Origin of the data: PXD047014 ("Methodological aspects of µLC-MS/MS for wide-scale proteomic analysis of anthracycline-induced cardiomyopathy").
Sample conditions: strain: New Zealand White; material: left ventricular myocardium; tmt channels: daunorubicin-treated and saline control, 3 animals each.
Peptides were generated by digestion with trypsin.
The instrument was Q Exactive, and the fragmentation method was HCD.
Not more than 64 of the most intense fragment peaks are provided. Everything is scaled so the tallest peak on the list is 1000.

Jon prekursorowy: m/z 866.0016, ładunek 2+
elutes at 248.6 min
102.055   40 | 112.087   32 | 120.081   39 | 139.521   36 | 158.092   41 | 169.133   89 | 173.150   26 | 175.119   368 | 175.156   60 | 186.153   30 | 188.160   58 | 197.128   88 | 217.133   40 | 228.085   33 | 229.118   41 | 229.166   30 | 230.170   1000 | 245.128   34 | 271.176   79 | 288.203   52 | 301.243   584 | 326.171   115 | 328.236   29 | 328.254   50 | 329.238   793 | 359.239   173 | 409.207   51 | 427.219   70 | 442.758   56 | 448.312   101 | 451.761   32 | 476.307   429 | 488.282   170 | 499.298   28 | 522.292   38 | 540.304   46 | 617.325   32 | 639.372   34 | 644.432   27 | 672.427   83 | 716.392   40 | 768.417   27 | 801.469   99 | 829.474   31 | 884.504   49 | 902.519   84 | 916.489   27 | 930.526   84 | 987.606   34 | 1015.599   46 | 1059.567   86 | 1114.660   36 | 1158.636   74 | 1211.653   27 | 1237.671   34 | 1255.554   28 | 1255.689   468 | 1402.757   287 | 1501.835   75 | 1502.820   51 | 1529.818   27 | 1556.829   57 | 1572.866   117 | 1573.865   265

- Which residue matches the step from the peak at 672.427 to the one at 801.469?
  The spacing comes out at 129.042. That corresponds to glutamate (E), residue mass 129.043.

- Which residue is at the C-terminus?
  R, that is, arginine.

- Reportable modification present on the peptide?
  Reportable modification: yes; a TMT 6/10/11-plex tag on the N-terminus.

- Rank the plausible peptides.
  {"(tmt)-VFPVETLVEEAIR": "confident"}

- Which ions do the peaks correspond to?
  175.119 y1
288.203 y2
359.239 y3
488.282 y4
617.325 y5
716.392 y6
829.474 y7
930.526 y8
1059.567 y9
1158.636 y10
1255.689 y11
1402.757 y12
329.238 b1
476.307 b2
672.427 b4
801.469 b5
902.519 b6
1015.599 b7
1114.660 b8
158.092 y1-NH3
271.176 y2-NH3
1237.671 y11-H2O
884.504 b6-H2O
301.243 a1
448.312 a2
644.432 a4
987.606 a7
169.133 internal PV-CO
197.128 internal PV
217.133 internal FP-CO
229.118 internal VE
245.128 internal FP
326.171 internal PVE
427.219 internal PVET
540.304 internal PVETL
639.372 internal PVETLV
102.055 imm E
112.087 imm R-NH3
120.081 imm F
230.170 intact tag

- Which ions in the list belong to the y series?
  y1, y2, y3, y4, y5, y6, y7, y8, y9, y10, y11 and y12.

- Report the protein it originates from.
  Enoyl-CoA hydratase, mitochondrial (ECHS1, G1SDD0), residues 202 to 214.